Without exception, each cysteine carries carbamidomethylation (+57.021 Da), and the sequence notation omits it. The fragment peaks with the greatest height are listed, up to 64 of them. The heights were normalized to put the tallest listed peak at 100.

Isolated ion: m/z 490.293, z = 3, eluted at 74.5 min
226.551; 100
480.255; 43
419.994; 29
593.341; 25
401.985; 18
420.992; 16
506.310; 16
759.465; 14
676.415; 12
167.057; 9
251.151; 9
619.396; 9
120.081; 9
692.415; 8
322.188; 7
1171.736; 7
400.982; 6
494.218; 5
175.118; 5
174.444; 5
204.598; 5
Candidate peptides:
  LHAIALGTVLGFTR	0.85
  LHALALGTVLGFTR	0.15
Leucine and isoleucine cannot be told apart here.
PTMs: none
Calculated mass: 1467.8562 Da
Share of listed intensity explained: 40%
Backbone bonds with an ion: 9 of 13
Stretches of unproven order: L1-H2, I4-A5, G11-T13
Marked peaks under the best match:
- 175.118: y1
- 480.255: y4
- 593.341: y5
- 692.415: y6
- 251.151: b2
- 322.188: b3
- 506.310: b5
- 619.396: b6
- 676.415: b7
- 120.081: immonium F

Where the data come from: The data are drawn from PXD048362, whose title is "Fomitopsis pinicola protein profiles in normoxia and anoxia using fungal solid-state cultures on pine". Material from Fomitopsis pinicola was analysed. Proteins were cut into peptides with trypsin. Tandem mass spectra were obtained on Orbitrap Exploris 480.